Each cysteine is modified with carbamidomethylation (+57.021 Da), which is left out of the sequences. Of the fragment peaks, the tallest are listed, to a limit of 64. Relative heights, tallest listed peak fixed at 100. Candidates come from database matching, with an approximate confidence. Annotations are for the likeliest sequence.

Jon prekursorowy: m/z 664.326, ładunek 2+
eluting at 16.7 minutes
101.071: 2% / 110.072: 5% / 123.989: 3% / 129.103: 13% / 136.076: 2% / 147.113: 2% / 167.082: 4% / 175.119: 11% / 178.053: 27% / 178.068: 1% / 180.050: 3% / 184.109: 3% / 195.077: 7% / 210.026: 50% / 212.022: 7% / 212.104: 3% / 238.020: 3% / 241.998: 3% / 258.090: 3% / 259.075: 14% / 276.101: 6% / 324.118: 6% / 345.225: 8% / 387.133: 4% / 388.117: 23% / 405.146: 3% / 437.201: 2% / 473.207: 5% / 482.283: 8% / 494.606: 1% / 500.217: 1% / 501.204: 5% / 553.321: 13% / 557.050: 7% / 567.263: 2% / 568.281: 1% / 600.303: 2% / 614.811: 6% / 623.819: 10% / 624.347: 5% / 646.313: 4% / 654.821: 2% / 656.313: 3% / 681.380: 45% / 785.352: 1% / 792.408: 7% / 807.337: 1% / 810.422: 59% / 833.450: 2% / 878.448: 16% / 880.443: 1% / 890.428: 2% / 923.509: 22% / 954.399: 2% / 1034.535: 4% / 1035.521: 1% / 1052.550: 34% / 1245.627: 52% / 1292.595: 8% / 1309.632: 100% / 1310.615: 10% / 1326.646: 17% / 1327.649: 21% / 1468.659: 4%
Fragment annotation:
mz,ion
175.119,y1
345.225,y3
482.283,y4
553.321,y5
681.380,y7
810.422,y8
923.509,y9
1052.550,y10
276.101,b2
405.146,b3
792.408,y8-H2O
1034.535,y10-H2O
1035.521,y10-NH3
212.104,b2-CH4SO
258.090,b2-H2O
259.075,b2-NH3
387.133,b3-H2O
388.117,b3-NH3
500.217,b4-H2O
501.204,b4-NH3
101.071,a1
1327.649,prec
110.072,immonium H
Proposed peptides:
  QM[Oxidation]EIEGAAHGLR (0.99)
Calculated monoisotopic mass: 1326.6350 Da | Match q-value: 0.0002 | Protein match: HAM1-like N-terminal domain-containing protein (ACA1_113500, L8H497) | Neutral mass: 1326.637 Da | Stretches of unproven order: Q1-M2, G6-A7, G10-L11

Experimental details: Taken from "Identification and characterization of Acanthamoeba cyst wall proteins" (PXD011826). Derived from Acanthamoeba castellanii str. Neff. Sample conditions: strain: Neff; material: purified mature cyst walls. Proteolysis was carried out with trypsin.